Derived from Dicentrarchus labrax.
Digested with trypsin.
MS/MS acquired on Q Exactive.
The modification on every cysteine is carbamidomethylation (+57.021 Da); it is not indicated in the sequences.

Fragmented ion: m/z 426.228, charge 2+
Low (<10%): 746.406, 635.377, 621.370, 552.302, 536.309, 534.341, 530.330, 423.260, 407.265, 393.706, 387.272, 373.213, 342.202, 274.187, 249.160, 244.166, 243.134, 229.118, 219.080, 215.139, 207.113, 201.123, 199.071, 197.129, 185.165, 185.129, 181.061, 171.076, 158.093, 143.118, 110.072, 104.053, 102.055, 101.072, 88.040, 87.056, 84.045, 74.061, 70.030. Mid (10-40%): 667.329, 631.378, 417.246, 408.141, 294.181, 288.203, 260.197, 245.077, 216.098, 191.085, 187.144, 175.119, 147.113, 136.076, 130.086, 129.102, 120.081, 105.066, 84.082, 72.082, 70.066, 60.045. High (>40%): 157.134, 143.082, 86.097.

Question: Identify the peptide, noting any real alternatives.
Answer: AIDEYLK (99%)

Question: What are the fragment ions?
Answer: {"y1": 147.113, "y2": 260.197, "y3": 423.260, "y4": 552.302, "y5": 667.329, "b2": 185.129, "y1-H2O": 129.102, "y1-NH3": 130.086, "a2": 157.134, "int. DEY": 408.141, "E-H2O immonium": 84.045, "K-NH3 immonium": 84.082, "L/I immonium": 86.097, "D immonium": 88.040, "E immonium": 102.055, "Y immonium": 136.076}

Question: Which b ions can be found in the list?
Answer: b2.

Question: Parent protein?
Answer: All-trans-retinol 13,14-reductase (retsat.2, A0A8C4HDT6), residues 147 to 153.

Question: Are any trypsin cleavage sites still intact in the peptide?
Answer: Zero missed sites.